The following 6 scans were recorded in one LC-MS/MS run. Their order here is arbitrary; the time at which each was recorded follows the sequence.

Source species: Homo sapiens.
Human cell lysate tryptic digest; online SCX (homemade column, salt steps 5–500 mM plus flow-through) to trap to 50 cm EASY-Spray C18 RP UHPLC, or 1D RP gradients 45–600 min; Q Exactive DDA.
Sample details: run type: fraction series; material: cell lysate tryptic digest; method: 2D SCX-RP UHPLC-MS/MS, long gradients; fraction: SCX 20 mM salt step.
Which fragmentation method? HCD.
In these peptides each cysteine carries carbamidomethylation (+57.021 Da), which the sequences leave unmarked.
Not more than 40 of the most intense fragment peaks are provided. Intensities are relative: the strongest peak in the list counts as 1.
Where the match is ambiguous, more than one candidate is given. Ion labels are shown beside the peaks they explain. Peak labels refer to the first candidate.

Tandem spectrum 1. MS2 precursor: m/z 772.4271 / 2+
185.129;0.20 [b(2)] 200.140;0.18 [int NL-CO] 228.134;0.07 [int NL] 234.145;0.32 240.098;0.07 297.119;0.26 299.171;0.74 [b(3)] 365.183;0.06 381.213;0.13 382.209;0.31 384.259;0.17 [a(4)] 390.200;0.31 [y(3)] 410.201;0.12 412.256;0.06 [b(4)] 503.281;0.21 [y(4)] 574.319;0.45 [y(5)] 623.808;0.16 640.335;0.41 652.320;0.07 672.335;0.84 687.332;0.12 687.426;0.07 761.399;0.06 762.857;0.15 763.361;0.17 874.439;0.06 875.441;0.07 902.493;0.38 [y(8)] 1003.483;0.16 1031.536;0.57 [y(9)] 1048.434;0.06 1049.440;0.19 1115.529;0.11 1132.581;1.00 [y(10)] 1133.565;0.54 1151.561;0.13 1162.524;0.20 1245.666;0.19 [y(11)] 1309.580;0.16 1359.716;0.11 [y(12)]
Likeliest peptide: LANLTQ(deam)SQIALNEK - 99%
Eluted at 80.0 min

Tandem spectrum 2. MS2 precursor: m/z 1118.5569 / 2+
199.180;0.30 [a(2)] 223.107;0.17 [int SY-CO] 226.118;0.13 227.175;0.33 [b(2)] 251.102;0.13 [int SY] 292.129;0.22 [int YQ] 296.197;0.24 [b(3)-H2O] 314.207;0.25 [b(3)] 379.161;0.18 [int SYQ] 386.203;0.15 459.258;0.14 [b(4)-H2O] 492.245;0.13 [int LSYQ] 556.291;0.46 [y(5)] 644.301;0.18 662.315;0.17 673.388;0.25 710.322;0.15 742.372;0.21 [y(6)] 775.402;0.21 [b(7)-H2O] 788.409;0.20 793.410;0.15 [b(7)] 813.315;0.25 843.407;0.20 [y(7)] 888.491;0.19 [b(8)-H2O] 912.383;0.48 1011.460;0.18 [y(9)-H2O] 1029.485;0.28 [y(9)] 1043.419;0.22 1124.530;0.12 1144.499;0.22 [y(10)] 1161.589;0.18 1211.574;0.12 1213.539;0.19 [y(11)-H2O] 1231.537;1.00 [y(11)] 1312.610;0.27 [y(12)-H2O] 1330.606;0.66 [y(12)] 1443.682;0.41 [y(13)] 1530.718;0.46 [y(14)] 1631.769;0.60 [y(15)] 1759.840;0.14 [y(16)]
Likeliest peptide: LLSYQTSLVSDGETWHVMGI - 99%
Eluted at 147.6 min

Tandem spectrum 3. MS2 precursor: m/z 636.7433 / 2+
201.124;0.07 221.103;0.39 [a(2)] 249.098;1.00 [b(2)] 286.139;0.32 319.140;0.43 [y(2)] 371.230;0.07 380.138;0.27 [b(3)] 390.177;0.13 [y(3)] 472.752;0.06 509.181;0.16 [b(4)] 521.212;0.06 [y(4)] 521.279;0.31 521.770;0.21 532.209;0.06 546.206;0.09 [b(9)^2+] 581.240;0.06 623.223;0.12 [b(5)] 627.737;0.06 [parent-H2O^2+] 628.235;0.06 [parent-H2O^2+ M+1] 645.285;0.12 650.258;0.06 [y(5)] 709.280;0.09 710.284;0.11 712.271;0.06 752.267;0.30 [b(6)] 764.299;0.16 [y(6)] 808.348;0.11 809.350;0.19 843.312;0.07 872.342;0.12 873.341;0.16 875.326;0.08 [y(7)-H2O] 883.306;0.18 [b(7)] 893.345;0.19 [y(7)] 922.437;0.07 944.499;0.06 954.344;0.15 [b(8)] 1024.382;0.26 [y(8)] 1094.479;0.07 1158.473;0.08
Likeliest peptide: (pyro)-QHMENEMAHY - 99%
Eluted at 62.0 min

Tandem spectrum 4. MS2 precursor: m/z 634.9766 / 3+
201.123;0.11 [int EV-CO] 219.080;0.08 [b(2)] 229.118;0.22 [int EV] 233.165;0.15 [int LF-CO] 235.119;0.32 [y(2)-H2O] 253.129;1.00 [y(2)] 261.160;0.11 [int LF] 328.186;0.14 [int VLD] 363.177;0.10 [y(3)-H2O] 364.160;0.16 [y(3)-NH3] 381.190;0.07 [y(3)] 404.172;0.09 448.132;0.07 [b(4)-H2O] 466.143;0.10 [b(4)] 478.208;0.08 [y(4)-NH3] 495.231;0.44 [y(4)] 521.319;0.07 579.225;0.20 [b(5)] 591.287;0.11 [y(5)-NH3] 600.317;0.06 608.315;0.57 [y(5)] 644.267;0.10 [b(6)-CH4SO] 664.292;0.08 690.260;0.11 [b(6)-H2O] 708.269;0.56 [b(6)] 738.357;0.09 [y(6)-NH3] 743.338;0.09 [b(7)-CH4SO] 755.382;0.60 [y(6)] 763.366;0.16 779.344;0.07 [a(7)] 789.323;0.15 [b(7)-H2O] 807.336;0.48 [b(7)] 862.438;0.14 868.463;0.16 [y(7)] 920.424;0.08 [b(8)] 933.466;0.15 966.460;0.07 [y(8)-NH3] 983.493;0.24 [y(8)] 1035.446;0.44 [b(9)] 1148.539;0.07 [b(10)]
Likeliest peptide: M(ox)ASCLEVLDLFLNQPH - 99%
Eluted at 164.4 min

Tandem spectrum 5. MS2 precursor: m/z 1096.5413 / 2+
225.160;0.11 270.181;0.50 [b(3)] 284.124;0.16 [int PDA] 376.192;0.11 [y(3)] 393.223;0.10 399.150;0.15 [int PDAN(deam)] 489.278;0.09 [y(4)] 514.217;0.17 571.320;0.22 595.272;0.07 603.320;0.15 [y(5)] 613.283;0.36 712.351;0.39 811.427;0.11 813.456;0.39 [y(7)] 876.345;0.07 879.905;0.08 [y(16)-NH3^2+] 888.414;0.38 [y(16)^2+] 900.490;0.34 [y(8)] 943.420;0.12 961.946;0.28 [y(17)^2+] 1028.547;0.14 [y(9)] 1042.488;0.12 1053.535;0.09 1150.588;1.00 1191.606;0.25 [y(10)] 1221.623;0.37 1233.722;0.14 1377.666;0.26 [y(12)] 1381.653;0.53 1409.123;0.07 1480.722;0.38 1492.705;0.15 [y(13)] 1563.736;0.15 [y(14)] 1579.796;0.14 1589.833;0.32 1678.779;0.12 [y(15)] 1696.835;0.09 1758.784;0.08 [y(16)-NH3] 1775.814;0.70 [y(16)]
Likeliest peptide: GLVFPDAN(deam)GEYQSPINLNSR - 99%
Eluted at 123.6 min

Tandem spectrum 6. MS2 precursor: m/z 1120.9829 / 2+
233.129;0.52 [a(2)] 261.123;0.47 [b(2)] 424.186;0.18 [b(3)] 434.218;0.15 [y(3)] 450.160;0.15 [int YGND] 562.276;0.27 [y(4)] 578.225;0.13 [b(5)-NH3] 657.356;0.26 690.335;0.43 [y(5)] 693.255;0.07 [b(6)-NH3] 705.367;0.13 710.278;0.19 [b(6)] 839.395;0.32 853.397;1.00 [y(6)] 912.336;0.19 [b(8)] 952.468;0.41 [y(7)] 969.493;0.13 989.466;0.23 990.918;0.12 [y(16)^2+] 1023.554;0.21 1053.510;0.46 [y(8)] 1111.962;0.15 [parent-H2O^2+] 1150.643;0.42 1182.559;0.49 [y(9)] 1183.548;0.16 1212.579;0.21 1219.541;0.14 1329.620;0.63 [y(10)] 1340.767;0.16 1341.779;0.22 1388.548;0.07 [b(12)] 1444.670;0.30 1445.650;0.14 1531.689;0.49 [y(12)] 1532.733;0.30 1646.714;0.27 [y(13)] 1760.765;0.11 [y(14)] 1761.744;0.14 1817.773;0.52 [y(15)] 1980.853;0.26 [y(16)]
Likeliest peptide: PYYGNDSDFETVYQQCVR - 99%
Eluted at 101.0 min